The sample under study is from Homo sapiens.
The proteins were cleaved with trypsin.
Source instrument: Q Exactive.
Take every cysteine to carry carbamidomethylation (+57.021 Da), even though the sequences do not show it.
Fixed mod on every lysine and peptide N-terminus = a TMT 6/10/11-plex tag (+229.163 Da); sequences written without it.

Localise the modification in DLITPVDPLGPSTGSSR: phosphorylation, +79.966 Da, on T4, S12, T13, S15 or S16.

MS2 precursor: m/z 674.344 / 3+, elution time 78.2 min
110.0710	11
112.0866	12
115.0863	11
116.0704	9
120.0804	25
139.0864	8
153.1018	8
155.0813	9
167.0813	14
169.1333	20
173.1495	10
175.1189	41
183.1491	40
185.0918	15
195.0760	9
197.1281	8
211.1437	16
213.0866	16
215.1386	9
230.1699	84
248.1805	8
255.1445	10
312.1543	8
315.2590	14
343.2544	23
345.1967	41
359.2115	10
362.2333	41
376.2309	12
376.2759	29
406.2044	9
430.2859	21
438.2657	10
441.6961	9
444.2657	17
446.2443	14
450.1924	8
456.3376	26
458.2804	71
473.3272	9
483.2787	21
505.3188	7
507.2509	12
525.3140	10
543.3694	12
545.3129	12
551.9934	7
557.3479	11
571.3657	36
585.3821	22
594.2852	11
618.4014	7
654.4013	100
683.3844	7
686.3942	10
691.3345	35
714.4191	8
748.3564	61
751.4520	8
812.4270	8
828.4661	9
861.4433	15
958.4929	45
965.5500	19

The modified residue is T4: DLIT(+79.97)PVDPLGPSTGSSR. Evidence: y7 at 691.3345, y8 at 748.3564 and y10 at 958.4929. Fits T4. Does not fit S12. It is T4, and not T13, that fits y7 at 691.3345, y8 at 748.3564 and y10 at 958.4929. The ions y7 at 691.3345, y8 at 748.3564 and y10 at 958.4929 fit T4 and not S15.

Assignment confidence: confident
Fragment annotation:
mz,ion
175.12,y1
406.20,y4
507.25,y5
594.29,y6
691.33,y7
748.36,y8
861.44,y9
958.49,y10
345.20,b1
458.28,b2
571.37,b3
654.40,b4-98
751.45,b5-98
965.55,b7-98
430.29,a2
543.37,a3
155.08,internal-GP
167.08,internal-PS-18
169.13,internal-PV-28
183.15,internal-PL-28
185.09,internal-PS
197.13,internal-PV
211.14,internal-PL
213.09,internal-DP
312.15,internal-PVD
112.09,imm(R-17)
230.17,cleaved tag